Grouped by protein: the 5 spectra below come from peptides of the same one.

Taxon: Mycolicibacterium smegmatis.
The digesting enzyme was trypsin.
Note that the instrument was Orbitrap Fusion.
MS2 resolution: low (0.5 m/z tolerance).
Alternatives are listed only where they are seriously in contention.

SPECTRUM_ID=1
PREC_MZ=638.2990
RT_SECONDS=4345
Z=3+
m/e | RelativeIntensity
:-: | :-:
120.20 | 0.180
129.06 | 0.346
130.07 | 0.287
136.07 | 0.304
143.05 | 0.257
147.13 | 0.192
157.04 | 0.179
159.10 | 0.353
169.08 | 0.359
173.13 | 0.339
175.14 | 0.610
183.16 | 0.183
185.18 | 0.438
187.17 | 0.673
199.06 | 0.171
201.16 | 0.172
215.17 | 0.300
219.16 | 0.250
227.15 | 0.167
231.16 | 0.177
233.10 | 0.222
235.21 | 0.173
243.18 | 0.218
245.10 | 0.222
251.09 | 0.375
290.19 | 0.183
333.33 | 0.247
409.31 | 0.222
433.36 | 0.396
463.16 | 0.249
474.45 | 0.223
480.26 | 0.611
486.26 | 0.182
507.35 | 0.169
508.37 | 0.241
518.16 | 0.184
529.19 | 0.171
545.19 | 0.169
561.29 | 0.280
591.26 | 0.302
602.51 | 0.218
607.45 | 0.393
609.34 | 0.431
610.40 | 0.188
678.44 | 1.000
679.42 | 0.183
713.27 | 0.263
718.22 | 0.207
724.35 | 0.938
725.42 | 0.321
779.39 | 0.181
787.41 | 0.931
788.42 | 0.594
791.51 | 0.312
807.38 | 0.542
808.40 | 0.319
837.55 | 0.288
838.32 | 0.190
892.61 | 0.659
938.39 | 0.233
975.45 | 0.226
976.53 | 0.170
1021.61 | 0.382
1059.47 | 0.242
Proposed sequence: DYWRGEPATLDEFASR
How sure: confident
Marked peaks:
120.20	imm. F
136.07	imm. Y
159.10	imm. W
175.14	y1
245.10	y2-NH3
251.09	a2
333.33	y3
480.26	y4
609.34	y5
610.40	y5 isotope
678.44	b5
679.42	b5 isotope
724.35	y6
725.42	y6 isotope
779.39	a6
807.38	b6
808.40	b6 isotope
837.55	y7
938.39	y8
975.45	b8
976.53	b8 isotope

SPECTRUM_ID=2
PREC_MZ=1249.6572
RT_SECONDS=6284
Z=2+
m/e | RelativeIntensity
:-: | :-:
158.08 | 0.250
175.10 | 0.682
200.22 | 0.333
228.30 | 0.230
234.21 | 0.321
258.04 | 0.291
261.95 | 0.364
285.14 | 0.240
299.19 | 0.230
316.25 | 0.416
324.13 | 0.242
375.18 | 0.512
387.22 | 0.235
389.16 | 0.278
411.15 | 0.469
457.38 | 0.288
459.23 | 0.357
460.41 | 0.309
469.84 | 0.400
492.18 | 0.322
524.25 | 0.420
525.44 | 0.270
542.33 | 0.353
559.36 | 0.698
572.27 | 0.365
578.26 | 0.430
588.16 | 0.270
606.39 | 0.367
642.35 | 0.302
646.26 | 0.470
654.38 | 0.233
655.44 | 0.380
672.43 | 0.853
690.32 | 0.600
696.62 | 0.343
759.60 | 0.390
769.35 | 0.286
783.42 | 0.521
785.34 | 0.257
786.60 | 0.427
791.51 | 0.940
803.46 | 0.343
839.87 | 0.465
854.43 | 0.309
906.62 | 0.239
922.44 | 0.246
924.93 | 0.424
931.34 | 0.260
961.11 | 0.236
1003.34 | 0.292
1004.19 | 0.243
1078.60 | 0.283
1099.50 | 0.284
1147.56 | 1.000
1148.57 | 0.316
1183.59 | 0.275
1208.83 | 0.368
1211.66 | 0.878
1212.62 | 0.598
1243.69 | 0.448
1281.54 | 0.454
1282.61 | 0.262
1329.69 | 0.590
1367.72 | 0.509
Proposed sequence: NFITTLLLSQGVPM[+15.9949]LAHGDELGR
How sure: confident
Marked peaks:
158.08	y1-NH3
175.10	y1
234.21	a2
261.95	b2
375.18	b3
459.23	b4-NH3
559.36	b5-H2O
606.39	y11^2+
646.26	y6
672.43	b6-H2O
690.32	b6
783.42	y7
785.34	b7-H2O
803.46	b7
854.43	y8
1183.59	y22-H2O^2+
1211.66	y11
1212.62	y11 isotope
1367.72	y13

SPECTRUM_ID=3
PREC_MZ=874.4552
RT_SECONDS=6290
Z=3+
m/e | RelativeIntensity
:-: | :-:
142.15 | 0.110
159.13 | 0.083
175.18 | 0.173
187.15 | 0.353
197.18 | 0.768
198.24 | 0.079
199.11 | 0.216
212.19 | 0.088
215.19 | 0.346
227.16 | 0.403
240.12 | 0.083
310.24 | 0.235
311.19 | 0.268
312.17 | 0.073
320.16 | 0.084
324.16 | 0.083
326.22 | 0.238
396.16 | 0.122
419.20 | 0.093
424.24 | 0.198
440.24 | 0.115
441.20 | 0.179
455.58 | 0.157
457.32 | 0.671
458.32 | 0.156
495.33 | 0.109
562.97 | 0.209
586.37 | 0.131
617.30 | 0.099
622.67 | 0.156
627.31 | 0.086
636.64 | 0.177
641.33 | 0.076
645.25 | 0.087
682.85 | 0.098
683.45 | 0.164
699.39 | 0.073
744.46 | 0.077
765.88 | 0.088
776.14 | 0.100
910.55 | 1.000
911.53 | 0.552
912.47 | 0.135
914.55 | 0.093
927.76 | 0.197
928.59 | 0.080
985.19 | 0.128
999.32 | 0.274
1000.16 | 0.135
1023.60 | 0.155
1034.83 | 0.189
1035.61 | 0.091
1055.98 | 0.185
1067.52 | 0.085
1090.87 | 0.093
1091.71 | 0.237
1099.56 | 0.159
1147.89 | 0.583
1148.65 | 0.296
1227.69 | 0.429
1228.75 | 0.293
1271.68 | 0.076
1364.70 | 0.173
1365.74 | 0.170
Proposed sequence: ITLPEVDGFVWHGFIPNIEPGQR
How sure: confident
Marked peaks:
159.13	imm. W
175.18	y1
187.15	a2
197.18	b2-H2O
215.19	b2
310.24	b3-H2O
440.24	y4-NH3
457.32	y4
458.32	y4 isotope
586.37	y5
682.85	y12^2+
699.39	y6
776.14	y13^2+
910.55	y8
911.53	y8 isotope
927.76	y16^2+
985.19	y17^2+
1023.60	y9
1034.83	y18^2+
1147.89	y20^2+
1227.69	y11
1228.75	y11 isotope
1364.70	y12
1365.74	y12 isotope

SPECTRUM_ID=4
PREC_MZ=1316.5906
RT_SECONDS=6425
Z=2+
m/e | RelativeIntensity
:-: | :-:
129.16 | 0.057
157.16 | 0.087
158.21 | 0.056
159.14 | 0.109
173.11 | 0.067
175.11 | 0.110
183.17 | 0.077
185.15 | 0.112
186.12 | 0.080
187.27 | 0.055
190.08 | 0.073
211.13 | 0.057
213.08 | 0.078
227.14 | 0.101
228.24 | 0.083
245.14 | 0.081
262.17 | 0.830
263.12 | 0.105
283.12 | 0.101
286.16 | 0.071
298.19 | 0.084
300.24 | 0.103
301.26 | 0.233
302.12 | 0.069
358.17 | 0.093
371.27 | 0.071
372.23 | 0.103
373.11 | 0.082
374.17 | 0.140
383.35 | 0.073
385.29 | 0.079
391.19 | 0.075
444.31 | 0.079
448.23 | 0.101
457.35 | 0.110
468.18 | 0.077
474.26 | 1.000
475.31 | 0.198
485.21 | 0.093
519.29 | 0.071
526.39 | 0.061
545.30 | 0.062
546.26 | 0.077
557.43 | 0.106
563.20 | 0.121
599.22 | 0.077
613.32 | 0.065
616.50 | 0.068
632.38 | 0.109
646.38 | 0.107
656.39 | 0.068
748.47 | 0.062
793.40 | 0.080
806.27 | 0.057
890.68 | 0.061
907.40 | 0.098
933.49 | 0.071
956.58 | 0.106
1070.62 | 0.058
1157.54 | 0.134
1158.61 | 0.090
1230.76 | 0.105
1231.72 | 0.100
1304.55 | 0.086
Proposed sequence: AIDGQFDWGQPLFSYNFGDPDSR
How sure: confident
Marked peaks:
157.16	a2 or y1-H2O
159.14	imm. W
175.11	y1
185.15	b2
245.14	y2-NH3
262.17	y2
283.12	b3-NH3
300.24	b3
457.35	a5
468.18	b5-NH3
474.26	y4
475.31	y4 isotope
485.21	b5
632.38	b6
646.38	y6
793.40	y7
907.40	y8
933.49	b8
1070.62	y9
1157.54	y10
1158.61	y10 isotope
1304.55	y11

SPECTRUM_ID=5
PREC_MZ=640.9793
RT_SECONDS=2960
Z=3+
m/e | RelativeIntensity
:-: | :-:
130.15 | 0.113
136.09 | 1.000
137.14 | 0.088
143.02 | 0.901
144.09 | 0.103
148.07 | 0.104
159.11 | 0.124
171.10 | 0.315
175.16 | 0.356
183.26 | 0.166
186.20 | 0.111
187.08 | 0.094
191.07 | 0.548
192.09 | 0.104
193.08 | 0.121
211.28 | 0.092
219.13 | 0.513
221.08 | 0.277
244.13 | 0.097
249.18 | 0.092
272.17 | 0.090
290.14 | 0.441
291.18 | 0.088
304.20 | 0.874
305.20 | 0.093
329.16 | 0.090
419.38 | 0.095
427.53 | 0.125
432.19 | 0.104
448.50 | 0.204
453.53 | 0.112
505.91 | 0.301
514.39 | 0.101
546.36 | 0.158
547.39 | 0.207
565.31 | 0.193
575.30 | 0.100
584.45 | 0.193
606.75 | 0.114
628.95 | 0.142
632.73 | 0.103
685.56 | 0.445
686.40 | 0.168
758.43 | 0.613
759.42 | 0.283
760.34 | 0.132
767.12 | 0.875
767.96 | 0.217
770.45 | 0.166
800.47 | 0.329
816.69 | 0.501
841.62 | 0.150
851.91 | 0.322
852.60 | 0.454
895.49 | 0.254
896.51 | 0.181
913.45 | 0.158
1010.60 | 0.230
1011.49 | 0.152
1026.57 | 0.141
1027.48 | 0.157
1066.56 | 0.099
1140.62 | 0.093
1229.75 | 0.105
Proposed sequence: SMAVYLNGQGIPDRDER
How sure: confident
Marked peaks:
136.09	imm. Y
175.16	y1
191.07	a2
219.13	b2
272.17	b3-H2O
290.14	b3
304.20	y2
575.30	y4
628.95	y11^2+
685.56	y12^2+
767.12	y13^2+
770.45	y6-NH3
800.47	b15-H2O^2+
816.69	y14^2+
851.91	y15^2+

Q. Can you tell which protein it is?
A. Glycogen debranching enzyme GlgX (glgX, I7GFV2).

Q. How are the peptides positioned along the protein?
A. ITLPEVDGFVWHGFIPNIEPGQR (50-72), AIDGQFDWGQPLFSYNFGDPDSR (102-124), DYWRGEPATLDEFASR (414-429), NFITTLLLSQGVPMLAHGDELGR (510-532), SMAVYLNGQGIPDRDER (620-636).

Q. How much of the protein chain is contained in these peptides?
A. The sequence coverage is 102 of 705 residues, equal to 14%.